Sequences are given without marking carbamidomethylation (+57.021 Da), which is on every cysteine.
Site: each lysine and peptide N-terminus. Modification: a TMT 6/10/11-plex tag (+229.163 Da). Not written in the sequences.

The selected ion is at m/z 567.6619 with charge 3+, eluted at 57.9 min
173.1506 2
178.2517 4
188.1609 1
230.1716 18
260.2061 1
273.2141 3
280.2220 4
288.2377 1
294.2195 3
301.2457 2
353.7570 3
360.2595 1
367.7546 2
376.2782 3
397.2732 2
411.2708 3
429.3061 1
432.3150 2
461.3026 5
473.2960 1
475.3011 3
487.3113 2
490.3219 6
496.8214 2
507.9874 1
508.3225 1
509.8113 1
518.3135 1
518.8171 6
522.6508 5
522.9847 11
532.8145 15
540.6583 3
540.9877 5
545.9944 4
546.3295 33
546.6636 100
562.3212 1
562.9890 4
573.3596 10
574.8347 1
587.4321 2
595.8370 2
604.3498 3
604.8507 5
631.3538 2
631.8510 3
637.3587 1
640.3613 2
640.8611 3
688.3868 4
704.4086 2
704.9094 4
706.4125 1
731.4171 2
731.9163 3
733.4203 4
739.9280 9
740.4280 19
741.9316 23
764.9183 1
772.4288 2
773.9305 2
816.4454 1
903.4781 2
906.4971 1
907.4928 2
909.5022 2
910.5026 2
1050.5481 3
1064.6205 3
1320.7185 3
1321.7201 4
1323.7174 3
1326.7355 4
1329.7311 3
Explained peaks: 230.1716 -> tag ion; 294.2195 -> b1^2; 367.7546 -> b2^2; 376.2782 -> y1; 411.2708 -> b3^2; 473.2960 -> y2-17; 475.3011 -> b4^2; 490.3219 -> y2; 532.8145 -> b5^2; 546.3295 -> prec-64^3; 573.3596 -> y3-64; 587.4321 -> b1; 637.3587 -> y3; 688.3868 -> y4-64; 816.4454 -> y5-64; 903.4781 -> y6-64; 1050.5481 -> y7-64; 1064.6205 -> b5
Peptide matches:
  KFSQDM(ox)NK (prob. 90%)
Modified residues: oxidation on M6
Chemical formula: C66[13C]12H128N15[15N]3O21S
Calculated monoisotopic mass: 1699.9536 Da
Error: +6.0 ppm
Share of listed intensity explained: 28%
Order not shown by the fragments: none

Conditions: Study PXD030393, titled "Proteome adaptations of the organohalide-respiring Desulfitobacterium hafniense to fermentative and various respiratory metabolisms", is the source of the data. Origin (species): Desulfitobacterium hafniense DCB-2. Sample details: strain: DCB-2; material: cells; extract: OFF-Gel peptide fraction; fraction: 11. The peptides result from digestion with trypsin. Instrument: Orbitrap Fusion Lumos, HCD.